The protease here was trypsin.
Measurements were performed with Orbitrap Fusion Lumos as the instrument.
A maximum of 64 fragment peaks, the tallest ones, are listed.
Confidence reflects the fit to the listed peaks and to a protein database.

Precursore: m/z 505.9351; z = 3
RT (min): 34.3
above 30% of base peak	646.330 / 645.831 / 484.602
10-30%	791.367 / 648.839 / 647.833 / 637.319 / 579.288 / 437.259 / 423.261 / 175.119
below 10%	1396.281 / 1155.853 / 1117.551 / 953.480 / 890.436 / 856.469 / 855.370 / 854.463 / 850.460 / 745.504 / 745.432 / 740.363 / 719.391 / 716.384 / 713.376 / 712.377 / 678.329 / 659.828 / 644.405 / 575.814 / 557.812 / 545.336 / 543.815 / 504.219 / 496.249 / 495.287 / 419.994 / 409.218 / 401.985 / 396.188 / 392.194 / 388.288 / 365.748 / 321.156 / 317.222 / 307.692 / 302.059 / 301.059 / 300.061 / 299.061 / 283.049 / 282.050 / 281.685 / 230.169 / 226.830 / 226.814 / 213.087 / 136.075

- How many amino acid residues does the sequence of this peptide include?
  10 residues long.

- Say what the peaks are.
  y1 = 175.119, y3 = 409.218, y4 = 496.249, y7 = 855.370, b2++ = 281.685, b5++ = 437.259, y2-NH3 = 321.156, y3-NH3 = 392.194, y5-CH4SO = 579.288, y7-CH4SO = 791.367, y8-CH4SO = 890.436, b2-NH3 = 545.336, b3-NH3 = 644.405, precursor-CH4SO+++ = 484.602, Imm-Y = 136.075

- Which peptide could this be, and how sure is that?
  {"[TMTpro]-TRVPDM[Oxidation]SAYR": 0.99}

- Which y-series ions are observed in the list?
  y1, y3, y4 and y7.

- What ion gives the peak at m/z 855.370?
  The ion y7 accounts for m/z 855.370: the last 7 residues (PDMSAYR), charge 1+.

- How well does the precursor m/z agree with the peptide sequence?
  The calculated value is m/z 505.9351, and the resulting error is -0.1 ppm.